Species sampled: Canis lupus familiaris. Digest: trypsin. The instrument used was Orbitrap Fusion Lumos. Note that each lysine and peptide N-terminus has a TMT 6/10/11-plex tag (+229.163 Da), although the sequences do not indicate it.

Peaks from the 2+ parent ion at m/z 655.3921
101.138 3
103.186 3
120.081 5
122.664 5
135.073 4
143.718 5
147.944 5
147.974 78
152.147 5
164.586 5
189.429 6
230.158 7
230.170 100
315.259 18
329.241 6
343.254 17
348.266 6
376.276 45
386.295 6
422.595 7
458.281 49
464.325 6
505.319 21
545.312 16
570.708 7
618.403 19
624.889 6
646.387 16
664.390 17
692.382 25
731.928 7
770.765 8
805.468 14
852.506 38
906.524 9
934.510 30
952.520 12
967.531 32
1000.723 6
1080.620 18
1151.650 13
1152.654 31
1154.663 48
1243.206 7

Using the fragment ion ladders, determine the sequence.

Neutral mass 1308.770 Da (precursor m/z 655.3921, 2+).

y series, C-terminal residue first, counted from water plus a proton (19.018):
y1 376.276: +357.258 = K(+229.16)
y2 505.319: +129.043 = E
y3 618.403: +113.084 = L/I
y5 852.506: +234.103 = possibly A + Y, or F + S, or H + P
y6 967.531: +115.025 = D
Step from the last y ion to MH+: 342.25 = L/I with the terminal +229.16

b ions, from the N-terminus, starting at a proton (1.007):
b1 343.254: +342.247 = L/I with the terminal +229.16
b2 458.281: +115.027 = D
b3 545.312: +87.031 = S
b4 692.382: +147.070 = F
b5 805.468: +113.086 = L/I
b6 934.510: +129.042 = E
Difference between MH+ less water and the last b ion: 357.26 = K(+229.16)

The peptide in the match is IDSFLEK, at 1308.769 Da by calculation. These steps cannot tell L from I.

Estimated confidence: very strong, 99%
Assigned peaks: F immonium = 120.081, whole tag = 230.170, a1 = 315.259, b1 = 343.254, y1 = 376.276, b2 = 458.281, y2 = 505.319, b3 = 545.312, y3 = 618.403, precursor-H2O^2 = 646.387, a4 = 664.390, b4 = 692.382, b5 = 805.468, y5 = 852.506, b6 = 934.510, y6 = 967.531